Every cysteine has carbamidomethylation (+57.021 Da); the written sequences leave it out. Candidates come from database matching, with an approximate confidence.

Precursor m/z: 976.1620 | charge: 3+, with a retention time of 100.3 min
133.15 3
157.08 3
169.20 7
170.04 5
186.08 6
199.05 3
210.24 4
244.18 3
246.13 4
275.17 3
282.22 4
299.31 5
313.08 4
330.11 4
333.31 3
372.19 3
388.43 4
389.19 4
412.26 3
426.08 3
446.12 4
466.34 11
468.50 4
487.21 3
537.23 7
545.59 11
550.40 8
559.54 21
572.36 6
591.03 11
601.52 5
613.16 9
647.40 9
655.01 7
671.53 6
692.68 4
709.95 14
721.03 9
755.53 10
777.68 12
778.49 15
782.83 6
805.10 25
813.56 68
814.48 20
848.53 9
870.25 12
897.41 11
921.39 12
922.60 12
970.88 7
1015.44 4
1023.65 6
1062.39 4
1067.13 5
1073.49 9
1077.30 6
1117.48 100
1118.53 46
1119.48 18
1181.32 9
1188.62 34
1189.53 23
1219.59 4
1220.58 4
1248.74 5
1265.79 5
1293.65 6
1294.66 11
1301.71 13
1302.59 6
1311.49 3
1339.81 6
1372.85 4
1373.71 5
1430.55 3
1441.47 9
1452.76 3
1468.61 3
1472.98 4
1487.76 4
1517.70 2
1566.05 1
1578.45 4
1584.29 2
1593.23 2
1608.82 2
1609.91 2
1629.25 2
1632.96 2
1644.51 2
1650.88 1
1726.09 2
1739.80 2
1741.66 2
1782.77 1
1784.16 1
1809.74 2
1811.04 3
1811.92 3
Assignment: RPVLPQNTNCIFNALAPVSQSCNGLR, 90%
Matched intensity: 43%; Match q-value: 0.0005; Order not fixed by the main ion series: R1-L4, Q6-C10, P17-V18, S19-R26
Annotated peaks: {"y8+": 921.39, "y10+ +PV": 1117.48, "y10++": 559.54, "y11+ +A": 1188.62, "y12+ +L": 1301.71, "y13+ +A": 1372.85, "b4+": 466.34, "b5++ +P": 282.22, "b10++": 591.03, "b11+ +I": 1293.65, "b11++": 647.40, "b12++ +F": 721.03, "b13++ +N": 777.68, "b14++ +A": 813.56, "b15++ +L": 870.25, "y1-H2O+": 157.08, "b14-NH3+": 1608.82, "y11+ isotope": 1189.53, "y12+ isotope": 1302.59, "b14-NH3+ isotope": 1609.91}

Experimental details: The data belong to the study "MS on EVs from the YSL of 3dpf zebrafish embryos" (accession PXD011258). Species sampled: Danio rerio. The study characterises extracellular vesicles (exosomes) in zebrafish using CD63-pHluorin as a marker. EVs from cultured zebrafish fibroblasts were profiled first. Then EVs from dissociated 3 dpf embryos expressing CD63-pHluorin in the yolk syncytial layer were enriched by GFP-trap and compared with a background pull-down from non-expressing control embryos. Experimental condition: material: extracellular vesicles. For digestion, trypsin was used. These are HCD spectra acquired on LTQ Orbitrap. Expect fragment mass errors of up to 0.5 m/z.